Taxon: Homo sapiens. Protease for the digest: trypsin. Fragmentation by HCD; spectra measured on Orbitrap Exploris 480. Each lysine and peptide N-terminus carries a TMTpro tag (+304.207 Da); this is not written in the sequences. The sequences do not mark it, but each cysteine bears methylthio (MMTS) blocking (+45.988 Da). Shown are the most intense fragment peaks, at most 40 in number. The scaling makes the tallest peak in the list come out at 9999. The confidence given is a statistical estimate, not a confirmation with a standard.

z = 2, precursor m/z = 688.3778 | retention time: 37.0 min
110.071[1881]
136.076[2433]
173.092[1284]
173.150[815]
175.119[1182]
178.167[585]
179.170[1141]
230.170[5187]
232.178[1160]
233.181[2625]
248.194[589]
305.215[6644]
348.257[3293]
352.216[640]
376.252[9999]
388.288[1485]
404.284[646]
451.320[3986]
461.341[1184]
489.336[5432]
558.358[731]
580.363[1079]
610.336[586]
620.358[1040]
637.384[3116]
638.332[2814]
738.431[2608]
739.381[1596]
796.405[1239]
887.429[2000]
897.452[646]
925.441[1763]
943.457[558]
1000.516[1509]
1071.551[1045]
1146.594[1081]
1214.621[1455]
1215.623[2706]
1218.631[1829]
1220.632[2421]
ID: ALCTGEK
Posterior probability: 98%
Monoisotopic mass: 1374.7496 Da
Bond coverage: 6 of 6
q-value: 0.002
Neutral mass: 1374.741 Da
Fragment ions: 305.215 tag ion; 348.257 a_1; 376.252 b_1; 451.320 y_1; 461.341 a_2; 489.336 b_2; 580.363 y_2; 610.336 a_3; 620.358 y_3-NH3; 637.384 y_3; 638.332 b_3; 738.431 y_4; 739.381 b_4; 796.405 b_5; 887.429 y_5; 897.452 a_6; 925.441 b_6; 1000.516 y_6